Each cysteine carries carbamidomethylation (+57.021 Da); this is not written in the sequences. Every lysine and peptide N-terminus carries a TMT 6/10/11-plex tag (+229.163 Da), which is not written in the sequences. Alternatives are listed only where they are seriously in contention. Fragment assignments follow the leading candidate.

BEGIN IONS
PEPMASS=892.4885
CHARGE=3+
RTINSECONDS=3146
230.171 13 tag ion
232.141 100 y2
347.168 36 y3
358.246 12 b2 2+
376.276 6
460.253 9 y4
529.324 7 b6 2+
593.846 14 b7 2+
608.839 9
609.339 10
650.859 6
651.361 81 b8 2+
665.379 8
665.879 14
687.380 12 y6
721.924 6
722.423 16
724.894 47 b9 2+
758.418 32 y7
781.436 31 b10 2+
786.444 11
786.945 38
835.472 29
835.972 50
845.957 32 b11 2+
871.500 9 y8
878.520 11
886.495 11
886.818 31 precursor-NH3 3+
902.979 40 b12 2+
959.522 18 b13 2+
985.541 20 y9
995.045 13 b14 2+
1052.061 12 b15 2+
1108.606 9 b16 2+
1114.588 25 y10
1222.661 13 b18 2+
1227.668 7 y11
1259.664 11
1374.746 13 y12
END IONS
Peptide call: QKPSSAEDFIENIANLIN[Deamidated]GR
Match confidence: 99%
Modifications: deamidation on N18
Explained intensity: 73%
Cleavages seen: 14 of 19
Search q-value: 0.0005
Observed mass: 2674.444 Da
Order not shown by the fragments: Q1-K2, P3-A6, G19-R20

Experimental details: Taxon: Rattus norvegicus. The sample: material: adenohypophysis; multiplexed conditions: negative control and GnRH (gonadorelin) treated. Protein digestion was performed with trypsin. Fragmentation was carried out by HCD, with Q Exactive HF as the instrument.